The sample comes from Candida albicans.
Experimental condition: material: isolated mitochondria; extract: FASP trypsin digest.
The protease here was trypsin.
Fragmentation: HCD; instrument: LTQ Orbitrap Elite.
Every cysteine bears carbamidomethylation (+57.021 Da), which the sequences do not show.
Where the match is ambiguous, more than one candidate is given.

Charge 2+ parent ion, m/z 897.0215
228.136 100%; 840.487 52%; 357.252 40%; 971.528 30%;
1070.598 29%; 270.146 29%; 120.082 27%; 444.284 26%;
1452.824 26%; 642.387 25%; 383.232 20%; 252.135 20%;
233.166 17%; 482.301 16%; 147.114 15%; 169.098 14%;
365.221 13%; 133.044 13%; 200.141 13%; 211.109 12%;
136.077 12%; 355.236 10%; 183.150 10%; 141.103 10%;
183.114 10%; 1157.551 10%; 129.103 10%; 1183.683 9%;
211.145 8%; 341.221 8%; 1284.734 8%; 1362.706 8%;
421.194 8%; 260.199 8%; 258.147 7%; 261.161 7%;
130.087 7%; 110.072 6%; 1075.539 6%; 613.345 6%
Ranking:
1. LNIPATIVMPTPTPSIK	0.99
Mods: none
Formula: C82H141N19O23S
Monoisotopic mass: 1792.0168 Da
Precursor mass error: +6.5 ppm
Explained intensity: 73%
Bond coverage: 11 of 16
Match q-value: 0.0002
Protein: Threonine dehydratase (ILV1, Q59P56)
Residues: 148-164
Organism: Candida albicans
Measured neutral mass: 1792.028 Da
Order taken from the database: L1-N2, P4-A5, P10-T11, P12-T13, P14-S15
Fragment ions:
228.136 100% b2; 840.487 52% y8; 357.252 40% n/a; 971.528 30% y9;
1070.598 29% y10; 270.146 29% int(PAT); 120.082 27% n/a; 444.284 26% y4;
1452.824 26% y14; 642.387 25% y6; 383.232 20% int(IPAT); 252.135 20% int(PAT-H2O);
233.166 17% n/a; 482.301 16% int(PATIV); 147.114 15% y1; 169.098 14% int(PA);
365.221 13% n/a; 133.044 13% n/a; 200.141 13% a2; 211.109 12% b2-NH3;
136.077 12% n/a; 355.236 10% n/a; 183.150 10% int(IP-CO); 141.103 10% int(PA-CO);
183.114 10% n/a; 1157.551 10% n/a; 129.103 10% y1-H2O; 1183.683 9% y11;
211.145 8% int(IP); 341.221 8% b3; 1284.734 8% y12; 1362.706 8% n/a;
421.194 8% n/a; 260.199 8% y2; 258.147 7% n/a; 261.161 7% n/a;
130.087 7% y1-NH3; 110.072 6% n/a; 1075.539 6% n/a; 613.345 6% int(PATIVM)